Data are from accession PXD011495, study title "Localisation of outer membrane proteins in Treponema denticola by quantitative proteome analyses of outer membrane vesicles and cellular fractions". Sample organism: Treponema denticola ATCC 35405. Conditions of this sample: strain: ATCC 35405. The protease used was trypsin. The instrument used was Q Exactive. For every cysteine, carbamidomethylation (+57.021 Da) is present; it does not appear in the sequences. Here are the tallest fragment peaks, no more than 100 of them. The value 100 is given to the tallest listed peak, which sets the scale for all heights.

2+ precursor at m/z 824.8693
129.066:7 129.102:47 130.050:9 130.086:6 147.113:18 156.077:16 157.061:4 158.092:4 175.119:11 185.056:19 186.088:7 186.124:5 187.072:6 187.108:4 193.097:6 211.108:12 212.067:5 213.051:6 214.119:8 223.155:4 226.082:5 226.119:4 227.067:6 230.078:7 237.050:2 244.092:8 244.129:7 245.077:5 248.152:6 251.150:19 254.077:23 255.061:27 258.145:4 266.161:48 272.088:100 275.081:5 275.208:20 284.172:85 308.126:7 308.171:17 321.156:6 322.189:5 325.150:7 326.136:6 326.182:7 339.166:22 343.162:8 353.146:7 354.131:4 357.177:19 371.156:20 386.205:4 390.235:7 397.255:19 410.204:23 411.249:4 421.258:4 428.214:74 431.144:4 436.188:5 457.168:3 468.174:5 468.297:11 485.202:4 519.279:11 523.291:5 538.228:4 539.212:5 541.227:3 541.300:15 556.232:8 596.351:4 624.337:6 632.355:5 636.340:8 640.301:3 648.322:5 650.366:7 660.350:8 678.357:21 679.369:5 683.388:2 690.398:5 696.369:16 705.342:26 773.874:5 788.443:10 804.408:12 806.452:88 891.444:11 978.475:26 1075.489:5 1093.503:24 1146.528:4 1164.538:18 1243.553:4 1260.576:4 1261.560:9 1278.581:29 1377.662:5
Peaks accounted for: none made
Possible sequences: unassigned